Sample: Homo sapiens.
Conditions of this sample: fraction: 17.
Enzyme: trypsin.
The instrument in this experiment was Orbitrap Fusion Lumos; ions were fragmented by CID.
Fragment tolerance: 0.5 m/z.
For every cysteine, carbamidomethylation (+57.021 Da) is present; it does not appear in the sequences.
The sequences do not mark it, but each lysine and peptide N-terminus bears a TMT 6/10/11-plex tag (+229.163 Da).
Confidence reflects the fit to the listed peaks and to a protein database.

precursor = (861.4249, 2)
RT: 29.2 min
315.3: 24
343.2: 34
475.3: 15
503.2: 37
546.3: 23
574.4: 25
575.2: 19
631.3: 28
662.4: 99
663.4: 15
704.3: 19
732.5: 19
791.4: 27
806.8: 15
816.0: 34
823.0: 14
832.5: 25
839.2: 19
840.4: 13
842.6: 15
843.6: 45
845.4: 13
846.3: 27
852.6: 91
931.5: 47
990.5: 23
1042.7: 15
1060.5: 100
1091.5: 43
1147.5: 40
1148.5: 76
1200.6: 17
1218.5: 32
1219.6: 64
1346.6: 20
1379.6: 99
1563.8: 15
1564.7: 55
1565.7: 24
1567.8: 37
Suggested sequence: LCAGTQAESAQSNR, confident
PTMs: only the fixed ones; Share of listed intensity explained: 76%; Bonds covered: 10 of 13; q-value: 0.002; Source protein: Glutamate-rich WD repeat-containing protein 1 (GRWD1, Q9BQ67); Protein positions: 89-102; Organism: Homo sapiens; Specificity: one end was not made by the enzyme
Ion assignments:
315.3: 24 <a1>
343.2: 34 <b1>
475.3: 15 <a2>
503.2: 37 <b2>
546.3: 23 <a3>
574.4: 25 <b3>
575.2: 19 <n/a>
631.3: 28 <b4>
662.4: 99 <y6>
663.4: 15 <y6 isotope>
704.3: 19 <a5>
732.5: 19 <b5>
791.4: 27 <y7>
806.8: 15 <n/a>
816.0: 34 <n/a>
823.0: 14 <n/a>
832.5: 25 <a6>
839.2: 19 <n/a>
840.4: 13 <n/a>
842.6: 15 <b6-H2O>
843.6: 45 <n/a>
845.4: 13 <y8-NH3>
846.3: 27 <n/a>
852.6: 91 <prec-H2O 2+>
931.5: 47 <b7>
990.5: 23 <y9>
1042.7: 15 <n/a>
1060.5: 100 <b8>
1091.5: 43 <y10>
1147.5: 40 <b9>
1148.5: 76 <y11>
1200.6: 17 <b10-H2O>
1218.5: 32 <b10>
1219.6: 64 <y12>
1346.6: 20 <b11>
1379.6: 99 <y13>
1563.8: 15 <n/a>
1564.7: 55 <n/a>
1565.7: 24 <n/a>
1567.8: 37 <n/a>